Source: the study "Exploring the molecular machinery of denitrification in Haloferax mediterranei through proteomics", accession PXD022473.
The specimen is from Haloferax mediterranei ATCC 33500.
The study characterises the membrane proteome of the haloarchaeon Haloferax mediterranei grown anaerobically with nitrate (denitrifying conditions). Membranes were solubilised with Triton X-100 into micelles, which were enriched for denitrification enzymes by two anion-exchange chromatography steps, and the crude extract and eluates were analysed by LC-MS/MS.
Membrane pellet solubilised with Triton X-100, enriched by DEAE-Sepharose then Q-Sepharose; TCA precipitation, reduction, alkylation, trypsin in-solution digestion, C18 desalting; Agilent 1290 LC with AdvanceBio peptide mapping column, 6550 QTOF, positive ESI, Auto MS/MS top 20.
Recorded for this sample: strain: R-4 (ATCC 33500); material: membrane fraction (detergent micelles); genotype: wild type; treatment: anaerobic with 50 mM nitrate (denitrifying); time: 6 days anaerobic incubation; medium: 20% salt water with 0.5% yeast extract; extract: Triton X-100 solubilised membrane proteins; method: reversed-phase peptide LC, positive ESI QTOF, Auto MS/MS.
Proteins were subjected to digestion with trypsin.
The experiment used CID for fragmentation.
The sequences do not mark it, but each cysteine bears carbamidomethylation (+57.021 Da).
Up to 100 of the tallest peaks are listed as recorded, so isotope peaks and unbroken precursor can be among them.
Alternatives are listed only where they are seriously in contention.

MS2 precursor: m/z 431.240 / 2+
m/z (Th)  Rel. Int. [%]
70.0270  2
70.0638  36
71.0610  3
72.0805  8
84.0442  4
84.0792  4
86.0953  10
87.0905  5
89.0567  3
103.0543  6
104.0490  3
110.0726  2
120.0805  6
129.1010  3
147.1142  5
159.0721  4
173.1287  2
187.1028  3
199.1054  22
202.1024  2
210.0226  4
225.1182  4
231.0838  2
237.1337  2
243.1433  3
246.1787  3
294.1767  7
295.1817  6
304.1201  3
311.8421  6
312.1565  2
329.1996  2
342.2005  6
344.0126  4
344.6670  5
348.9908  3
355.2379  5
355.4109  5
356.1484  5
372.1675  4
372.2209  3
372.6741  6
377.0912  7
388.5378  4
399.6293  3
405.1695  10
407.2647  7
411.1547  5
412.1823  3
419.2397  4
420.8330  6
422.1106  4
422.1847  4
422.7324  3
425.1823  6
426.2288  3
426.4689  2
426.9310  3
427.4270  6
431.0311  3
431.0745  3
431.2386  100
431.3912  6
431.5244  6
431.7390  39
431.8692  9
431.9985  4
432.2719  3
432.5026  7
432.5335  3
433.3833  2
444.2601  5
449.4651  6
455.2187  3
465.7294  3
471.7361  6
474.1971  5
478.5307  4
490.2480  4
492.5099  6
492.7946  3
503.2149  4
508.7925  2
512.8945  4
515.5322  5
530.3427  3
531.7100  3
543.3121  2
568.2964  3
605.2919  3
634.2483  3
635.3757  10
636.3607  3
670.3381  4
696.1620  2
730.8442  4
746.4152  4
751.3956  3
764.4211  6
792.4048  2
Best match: PEEVLFK (secure, 99%)
Chemical formula: C41H64N8O12
Share of listed intensity explained: 47%
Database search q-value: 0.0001
Source protein: Amphi-Trp domain-containing protein (HFX_2334, I3R711)
Protein positions: 2-8
Protein's organism: Haloferax mediterranei
Order taken from the database: none
Labelled peaks: y1 +K (147.1142); y2 +F (294.1767); y3 +L (407.2647); y5 +EV (635.3757); y6 +E (764.4211); b3 +PEE (356.1484); b4 +V (455.2187); b5 +L (568.2964); y1-H2O (129.1010); y6-H2O (746.4152); a2 (199.1054); parent-NH3^2+ (422.7324); parent^2+ (431.2386); int. EVL (342.2005); immonium P (70.0638); immonium V (72.0805); immonium E-H2O (84.0442); immonium L/I (86.0953); immonium F (120.0805); parent^2+ isotope (431.7390)